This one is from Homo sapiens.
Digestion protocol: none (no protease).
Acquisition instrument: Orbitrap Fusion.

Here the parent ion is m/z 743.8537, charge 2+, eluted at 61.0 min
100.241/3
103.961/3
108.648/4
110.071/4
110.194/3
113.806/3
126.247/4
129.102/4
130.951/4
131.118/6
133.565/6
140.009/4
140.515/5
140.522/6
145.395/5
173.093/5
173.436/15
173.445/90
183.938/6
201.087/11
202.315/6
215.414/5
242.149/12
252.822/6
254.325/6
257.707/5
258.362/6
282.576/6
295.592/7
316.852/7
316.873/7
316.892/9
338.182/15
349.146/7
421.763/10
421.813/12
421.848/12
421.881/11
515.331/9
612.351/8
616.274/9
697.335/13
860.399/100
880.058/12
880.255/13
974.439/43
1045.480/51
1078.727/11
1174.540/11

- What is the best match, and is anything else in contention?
  AELQANPFYDRY (confidence 99%)

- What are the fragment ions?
  173.093 -> a2, 201.087 -> b2, 338.182 -> y2, 616.274 -> y4, 860.399 -> y6, 974.439 -> y7, 1045.480 -> y8

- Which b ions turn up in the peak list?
  b2.